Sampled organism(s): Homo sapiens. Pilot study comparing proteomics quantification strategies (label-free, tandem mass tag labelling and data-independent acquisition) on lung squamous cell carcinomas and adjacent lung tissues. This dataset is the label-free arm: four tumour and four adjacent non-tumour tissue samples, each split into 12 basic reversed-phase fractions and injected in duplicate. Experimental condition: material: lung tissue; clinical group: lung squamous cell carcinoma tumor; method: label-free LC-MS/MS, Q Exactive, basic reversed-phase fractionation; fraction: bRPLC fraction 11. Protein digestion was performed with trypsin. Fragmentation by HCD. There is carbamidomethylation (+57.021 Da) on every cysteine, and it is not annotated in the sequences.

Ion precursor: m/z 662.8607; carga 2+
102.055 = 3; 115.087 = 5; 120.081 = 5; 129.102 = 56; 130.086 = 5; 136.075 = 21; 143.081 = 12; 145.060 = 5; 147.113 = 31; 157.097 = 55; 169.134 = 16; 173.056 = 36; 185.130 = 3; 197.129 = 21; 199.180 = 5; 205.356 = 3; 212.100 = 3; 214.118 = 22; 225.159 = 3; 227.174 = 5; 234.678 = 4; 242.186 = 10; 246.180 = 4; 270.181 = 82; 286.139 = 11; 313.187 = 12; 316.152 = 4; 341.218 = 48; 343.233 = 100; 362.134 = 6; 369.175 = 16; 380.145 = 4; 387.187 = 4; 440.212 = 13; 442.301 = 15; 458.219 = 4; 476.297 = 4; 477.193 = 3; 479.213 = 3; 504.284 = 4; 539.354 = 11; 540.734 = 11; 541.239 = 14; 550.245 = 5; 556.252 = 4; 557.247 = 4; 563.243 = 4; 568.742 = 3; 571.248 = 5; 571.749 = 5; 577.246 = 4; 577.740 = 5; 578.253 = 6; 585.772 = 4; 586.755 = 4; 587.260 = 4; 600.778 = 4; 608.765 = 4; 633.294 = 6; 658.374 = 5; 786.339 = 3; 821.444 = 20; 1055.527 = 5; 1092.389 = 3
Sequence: (carb)-LIAYYSEVPVK
How sure: 0.99
Next best: none
Mods: carbamylation on the N-terminus
Calculated monoisotopic mass: 1323.7075 Da
Explained intensity: 64%
Bond coverage: 9 of 10
Protein match: Matrix-remodeling-associated protein 5 (MXRA5, Q9NR99)
Residues: 380-390
Taxon: Homo sapiens
Precursor neutral mass: 1323.707 Da
Stretches of unproven order: S6-E7
Assignments:
  147.113 y1
  246.180 y2
  343.233 y3
  442.301 y4
  658.374 y6
  821.444 y7
  1055.527 y9
  157.097 b1
  270.181 b2
  341.218 b3
  504.284 b4
  130.086 y1-NH3
  129.102 a1
  242.186 a2
  169.134 internal VP-CO
  185.130 internal IA
  197.129 internal VP
  316.152 internal SEV
  362.134 internal YSE-H2O
  380.145 internal YSE
  479.213 internal YSEV
  102.055 E immonium
  136.075 Y immonium